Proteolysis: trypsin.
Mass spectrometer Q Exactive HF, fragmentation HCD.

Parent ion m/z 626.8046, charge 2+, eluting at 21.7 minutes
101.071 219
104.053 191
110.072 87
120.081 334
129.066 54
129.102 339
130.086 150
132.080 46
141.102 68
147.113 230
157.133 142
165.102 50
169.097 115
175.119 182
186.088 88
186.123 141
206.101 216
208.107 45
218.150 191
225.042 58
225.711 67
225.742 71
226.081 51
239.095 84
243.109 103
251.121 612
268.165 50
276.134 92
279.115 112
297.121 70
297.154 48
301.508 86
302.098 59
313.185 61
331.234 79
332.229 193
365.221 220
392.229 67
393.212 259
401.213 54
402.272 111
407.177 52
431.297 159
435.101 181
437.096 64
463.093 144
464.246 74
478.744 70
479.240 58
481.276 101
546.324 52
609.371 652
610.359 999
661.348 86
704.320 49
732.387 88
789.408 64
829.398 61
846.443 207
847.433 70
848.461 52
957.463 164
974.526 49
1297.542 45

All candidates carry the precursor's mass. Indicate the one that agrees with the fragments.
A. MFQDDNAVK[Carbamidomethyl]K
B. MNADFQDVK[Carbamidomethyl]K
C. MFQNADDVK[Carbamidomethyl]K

Option: C; peptide: MFQNADDVK[Carbamidomethyl]K.

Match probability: 90%
Peak annotations:
m/z 101.071: Q immonium
m/z 104.053: M immonium
m/z 120.081: F immonium
m/z 129.102: y1-18
m/z 130.086: y1-17
m/z 147.113: y1
m/z 251.121: a2
m/z 279.115: b2
m/z 302.098: internal ADD
m/z 332.229: y2
m/z 407.177: b3
m/z 431.297: y3
m/z 478.744: y8-18^2
m/z 479.240: y8-17^2
m/z 546.324: y4
m/z 661.348: y5
m/z 732.387: y6
m/z 829.398: y7-17
m/z 957.463: y8-17